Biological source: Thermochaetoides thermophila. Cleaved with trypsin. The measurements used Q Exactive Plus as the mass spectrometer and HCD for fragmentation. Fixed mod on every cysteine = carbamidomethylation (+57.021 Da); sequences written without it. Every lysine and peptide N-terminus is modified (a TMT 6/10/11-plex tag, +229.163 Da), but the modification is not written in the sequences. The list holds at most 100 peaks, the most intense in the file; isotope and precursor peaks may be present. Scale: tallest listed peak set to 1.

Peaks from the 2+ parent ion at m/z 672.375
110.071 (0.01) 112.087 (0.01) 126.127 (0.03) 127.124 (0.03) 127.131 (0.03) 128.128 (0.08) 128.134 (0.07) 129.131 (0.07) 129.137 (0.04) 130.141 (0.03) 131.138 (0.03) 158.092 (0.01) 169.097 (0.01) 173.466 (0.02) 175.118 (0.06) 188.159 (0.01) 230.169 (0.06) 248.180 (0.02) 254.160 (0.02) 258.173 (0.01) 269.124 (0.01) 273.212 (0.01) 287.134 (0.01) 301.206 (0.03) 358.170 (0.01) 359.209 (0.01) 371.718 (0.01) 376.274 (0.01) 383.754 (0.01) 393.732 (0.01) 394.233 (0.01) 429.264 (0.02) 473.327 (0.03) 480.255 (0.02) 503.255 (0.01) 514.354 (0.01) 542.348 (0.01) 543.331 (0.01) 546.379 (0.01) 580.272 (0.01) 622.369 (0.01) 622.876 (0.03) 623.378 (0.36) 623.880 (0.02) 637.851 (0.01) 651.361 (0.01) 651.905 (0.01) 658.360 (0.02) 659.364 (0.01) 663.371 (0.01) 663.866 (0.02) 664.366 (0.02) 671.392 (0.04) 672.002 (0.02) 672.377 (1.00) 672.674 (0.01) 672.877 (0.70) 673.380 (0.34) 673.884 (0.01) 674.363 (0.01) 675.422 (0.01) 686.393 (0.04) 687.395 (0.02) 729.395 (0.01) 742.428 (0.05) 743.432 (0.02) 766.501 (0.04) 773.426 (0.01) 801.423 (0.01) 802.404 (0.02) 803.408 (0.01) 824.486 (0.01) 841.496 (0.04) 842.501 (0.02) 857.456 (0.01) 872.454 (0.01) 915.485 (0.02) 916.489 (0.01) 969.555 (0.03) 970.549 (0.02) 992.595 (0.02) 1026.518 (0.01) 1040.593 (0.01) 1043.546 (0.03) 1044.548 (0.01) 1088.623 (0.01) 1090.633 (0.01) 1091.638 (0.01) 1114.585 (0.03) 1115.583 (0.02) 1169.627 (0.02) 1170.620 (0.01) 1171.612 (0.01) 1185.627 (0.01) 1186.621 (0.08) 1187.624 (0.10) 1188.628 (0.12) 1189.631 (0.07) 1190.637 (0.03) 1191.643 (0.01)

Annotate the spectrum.
imm R-NH3 = 112.087; reporter ion = 126.127; reporter ion = 127.124; reporter ion = 127.131; reporter ion = 128.128; reporter ion = 128.134; reporter ion = 129.131; reporter ion = 129.137; reporter ion = 130.141; reporter ion = 131.138; y1-NH3 = 158.092; y1 = 175.118; cleaved tag = 230.169; a1 = 273.212; y2-NH3 = 287.134; b1 = 301.206; y3-NH3 = 358.170; b2 = 429.264; y4 = 503.255; a3 = 514.354; b3 = 542.348; prec-H2O^2 = 663.371; prec-NH3^2 = 663.866; prec-NH3^2 13C = 664.366; prec^2 = 672.377; prec^2 13C = 672.877; prec^2 13C2 = 673.380; prec^2 13C3 = 673.884; b5 = 742.428; b5 13C = 743.432; y7 = 802.404; y7 13C = 803.408; b6 = 841.496; b6 13C = 842.501; y8 = 915.485; y8 13C = 916.489; b7 = 969.555; y9-NH3 = 1026.518; b8 = 1040.593; y9 = 1043.546; y9 13C = 1044.548; b9 = 1169.627

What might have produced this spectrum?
{"AQLEAVQAER": "very high"}

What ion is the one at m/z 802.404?
The peak at m/z 802.404 belongs to y7, i.e. the last 7 residues (EAVQAER), charge 1+.

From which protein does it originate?
Uncharacterized protein (CTHT_0043130, G0SAQ6, Chaetomium thermophilum), residues 482 to 491.

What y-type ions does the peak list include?
y1, y4, y7, y8 and y9.